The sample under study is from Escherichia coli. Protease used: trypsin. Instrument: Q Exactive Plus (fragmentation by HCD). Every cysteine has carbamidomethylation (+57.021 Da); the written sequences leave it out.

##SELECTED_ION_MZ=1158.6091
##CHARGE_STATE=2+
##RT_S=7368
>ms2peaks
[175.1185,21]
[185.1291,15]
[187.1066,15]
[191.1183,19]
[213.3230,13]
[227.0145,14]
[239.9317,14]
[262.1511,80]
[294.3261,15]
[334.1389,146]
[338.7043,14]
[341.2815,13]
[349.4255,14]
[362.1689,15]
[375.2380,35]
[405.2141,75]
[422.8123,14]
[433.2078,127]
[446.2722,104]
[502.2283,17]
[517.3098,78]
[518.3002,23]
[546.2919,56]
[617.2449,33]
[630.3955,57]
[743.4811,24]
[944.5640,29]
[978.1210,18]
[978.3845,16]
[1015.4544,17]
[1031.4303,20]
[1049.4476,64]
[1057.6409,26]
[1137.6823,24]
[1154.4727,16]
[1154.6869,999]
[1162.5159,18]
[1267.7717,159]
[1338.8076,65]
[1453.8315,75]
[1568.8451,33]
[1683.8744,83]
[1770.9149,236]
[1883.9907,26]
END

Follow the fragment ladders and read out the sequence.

The precursor ion at m/z 1158.6091 carries charge 2+, so its neutral mass is 2315.204 Da.

Start at 19.018 (water plus a proton) and follow the y series from the C-terminus:
y1 175.1185: +156.1007 = R
y2 262.1511: +87.0326 = S
y3 375.2380: +113.0869 = L/I
y4 446.2722: +71.0342 = A
y5 517.3098: +71.0376 = A
y6 630.3955: +113.0857 = L/I
y7 743.4811: +113.0856 = L/I
y9 944.5640: +201.0829 = a gap that fits N + S (order open)
y10 1057.6409: +113.0769 = L/I
y11 1154.6869: +97.0460 = P
y12 1267.7717: +113.0848 = L/I
y13 1338.8076: +71.0359 = A
y14 1453.8315: +115.0239 = D
y15 1568.8451: +115.0136 = D
y16 1683.8744: +115.0293 = D
y17 1770.9149: +87.0405 = S
y18 1883.9907: +113.0758 = L/I
MH+ - last y ion: 432.22 = an unresolved gap

b fragments, read from the N-terminus, starting with one proton (1.007):
b? 334.1389: +333.1316 = a gap that fits F + W, or M(+15.99) + W (order open)
b? 433.2078: +99.0689 = V
b? 546.2919: +113.0841 = L/I
b? 1049.4476: +503.1557 = an unresolved gap
b? 1162.5159: +113.0683 = L/I

Putting the steps together: {333.1316}VLSDDDALPL{201.0829}LLAALSR. This is not a full sequence. Any L could be I.

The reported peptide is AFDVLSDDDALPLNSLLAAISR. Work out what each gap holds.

333.1316 = AFD (calculated 333.132)
201.0829 = NS (calculated 201.075)
Its calculated mass is 2315.201 Da, and the precursor gives 2315.204.

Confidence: 0.99
Peak identities:
| m/z | ion |
|---|---|
| 175.1185 | y1 +R |
| 262.1511 | y2 +S |
| 375.2380 | y3 +I |
| 446.2722 | y4 +A |
| 517.3098 | y5 +A |
| 630.3955 | y6 +L |
| 743.4811 | y7 +L |
| 944.5640 | y9 +NS |
| 1057.6409 | y10 +L |
| 1154.6869 | y11 +P |
| 1267.7717 | y12 +L |
| 1338.8076 | y13 +A |
| 1453.8315 | y14 +D |
| 1568.8451 | y15 +D |
| 1683.8744 | y16 +D |
| 1770.9149 | y17 +S |
| 1883.9907 | y18 +L |
| 334.1389 | b3 +AFD |
| 433.2078 | b4 +V |
| 546.2919 | b5 +L |
| 1049.4476 | b10 |
| 1162.5159 | b11 +L |
| 1137.6823 | y11-NH3 |
| 1031.4303 | b10-H2O |
| 191.1183 | a2 |
| 405.2141 | a4 |
| 518.3002 | a5 |
| 185.1291 | int AL |
| 362.1689 | int FDV |